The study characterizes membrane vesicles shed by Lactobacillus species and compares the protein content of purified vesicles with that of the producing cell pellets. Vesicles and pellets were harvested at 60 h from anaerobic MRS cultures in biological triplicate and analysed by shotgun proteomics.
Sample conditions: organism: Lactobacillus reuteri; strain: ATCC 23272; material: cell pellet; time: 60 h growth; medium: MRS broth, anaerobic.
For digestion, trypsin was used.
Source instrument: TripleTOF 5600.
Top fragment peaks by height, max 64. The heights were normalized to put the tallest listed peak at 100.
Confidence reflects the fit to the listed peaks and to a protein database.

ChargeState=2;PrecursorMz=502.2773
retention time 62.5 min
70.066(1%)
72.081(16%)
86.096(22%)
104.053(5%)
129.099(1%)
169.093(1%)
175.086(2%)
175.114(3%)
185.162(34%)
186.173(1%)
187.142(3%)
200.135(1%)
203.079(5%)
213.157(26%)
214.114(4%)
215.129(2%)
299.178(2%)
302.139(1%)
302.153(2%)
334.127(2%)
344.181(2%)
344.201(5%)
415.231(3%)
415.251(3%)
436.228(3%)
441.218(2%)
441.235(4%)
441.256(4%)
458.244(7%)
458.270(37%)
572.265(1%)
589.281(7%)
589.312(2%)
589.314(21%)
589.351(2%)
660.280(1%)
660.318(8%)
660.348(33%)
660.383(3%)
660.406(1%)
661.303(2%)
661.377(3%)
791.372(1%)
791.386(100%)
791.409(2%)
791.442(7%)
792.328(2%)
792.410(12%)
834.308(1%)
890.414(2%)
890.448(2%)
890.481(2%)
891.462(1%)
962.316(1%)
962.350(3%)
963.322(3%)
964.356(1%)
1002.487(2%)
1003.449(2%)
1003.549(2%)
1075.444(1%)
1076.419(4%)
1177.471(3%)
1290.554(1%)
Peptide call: LVMAMPSVR - almost certain, 99%
Modifications: none
Chemical formula: C43H78N12O11S2
Mass error: +4.6 ppm
Share of listed intensity explained: 68%
Bond coverage: 6 of 8
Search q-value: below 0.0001
Protein: Dihydrolipoamide acetyltransferase component of pyruvate dehydrogenase complex (Lreu_0633, A5VJ74)
Protein positions: 136-144
Neutral mass: 1002.540 Da
Order not fixed by the main ion series: P6-V8
Peak annotations:
- 791.386: y7
- 458.270: y4
- 185.162: a2
- 660.348: y6
- 213.157: b2
- 86.096: imm L/I
- 72.081: imm V
- 344.201: b3
- 104.053: imm M
- 441.256: y4-NH3
- 415.231: b4
- 175.114: y1
- 890.448: y8
- 344.181: y3-NH3
- 1003.549: precursor
- 589.312: y5
- 334.127: int. MAM
- 302.153: int. VMA
- 891.462: y8 13C
- 572.265: y5-NH3
- 70.066: imm P